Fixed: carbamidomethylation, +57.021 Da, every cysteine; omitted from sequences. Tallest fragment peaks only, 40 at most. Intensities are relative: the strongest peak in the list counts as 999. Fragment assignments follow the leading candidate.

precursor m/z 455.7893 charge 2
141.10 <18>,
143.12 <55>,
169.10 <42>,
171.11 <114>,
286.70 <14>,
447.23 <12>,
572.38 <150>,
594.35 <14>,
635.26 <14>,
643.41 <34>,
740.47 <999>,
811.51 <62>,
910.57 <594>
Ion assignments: 572.38 y5, 286.70 y5^2+, 643.41 y6 +A, 740.47 y7 +P, 811.51 y8 +A, 171.11 b2 +VA, 143.12 a2, 910.57 precursor, 141.10 internal AP-CO, 169.10 internal AP
Assignment: VAPAPLSKK
ID confidence: 99%
Alternatives: none in contention
Monoisotopic mass: 909.5648 Da
Precursor mass error: -0.8 ppm
Intensity explained: 98%
Measured neutral mass: 909.564 Da
Residues whose order the peaks leave open: P5-K9

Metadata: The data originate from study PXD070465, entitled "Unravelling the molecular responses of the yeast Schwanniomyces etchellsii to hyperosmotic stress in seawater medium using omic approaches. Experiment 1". Sample conditions: organism: Schwanniomyces etchellsii; strain: CECT 11406; material: yeast cells. The proteins had been digested by trypsin. The instrument used was TripleTOF 6600+.